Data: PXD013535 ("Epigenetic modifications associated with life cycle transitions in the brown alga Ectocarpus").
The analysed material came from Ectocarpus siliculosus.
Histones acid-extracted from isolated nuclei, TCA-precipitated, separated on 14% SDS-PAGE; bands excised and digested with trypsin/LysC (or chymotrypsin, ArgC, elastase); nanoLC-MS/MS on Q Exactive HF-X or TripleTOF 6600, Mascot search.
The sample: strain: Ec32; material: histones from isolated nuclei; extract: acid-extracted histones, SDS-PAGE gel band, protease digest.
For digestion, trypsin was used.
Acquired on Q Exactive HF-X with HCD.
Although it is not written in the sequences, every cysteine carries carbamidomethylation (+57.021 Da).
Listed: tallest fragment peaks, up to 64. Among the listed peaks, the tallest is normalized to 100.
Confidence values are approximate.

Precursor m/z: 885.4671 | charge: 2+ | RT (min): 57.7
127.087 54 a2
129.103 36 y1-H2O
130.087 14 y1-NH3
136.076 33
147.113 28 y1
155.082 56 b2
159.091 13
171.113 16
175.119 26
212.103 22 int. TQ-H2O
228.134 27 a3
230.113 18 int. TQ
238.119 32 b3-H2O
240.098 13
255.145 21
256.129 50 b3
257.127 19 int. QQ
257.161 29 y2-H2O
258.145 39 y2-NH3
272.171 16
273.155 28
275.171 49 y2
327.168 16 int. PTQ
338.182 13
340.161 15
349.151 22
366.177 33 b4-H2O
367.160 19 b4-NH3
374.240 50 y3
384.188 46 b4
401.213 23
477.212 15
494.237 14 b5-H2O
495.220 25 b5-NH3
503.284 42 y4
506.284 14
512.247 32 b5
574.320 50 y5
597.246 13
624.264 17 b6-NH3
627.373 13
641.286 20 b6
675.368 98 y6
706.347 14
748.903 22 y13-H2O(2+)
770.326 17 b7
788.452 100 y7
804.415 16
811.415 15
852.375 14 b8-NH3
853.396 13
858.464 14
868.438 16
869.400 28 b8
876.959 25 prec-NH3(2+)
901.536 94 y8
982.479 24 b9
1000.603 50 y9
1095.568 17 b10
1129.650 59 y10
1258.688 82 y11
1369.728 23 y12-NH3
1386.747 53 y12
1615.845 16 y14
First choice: GPTQQEEVILTAEVQK, probability 99%
Monoisotopic mass: 1768.9207 Da
Precursor mass error: -0.6 ppm
Matched intensity: 80%
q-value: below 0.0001
Organism: Ectocarpus siliculosus
Observed mass: 1768.920 Da
Residues whose order the peaks leave open: G1-P2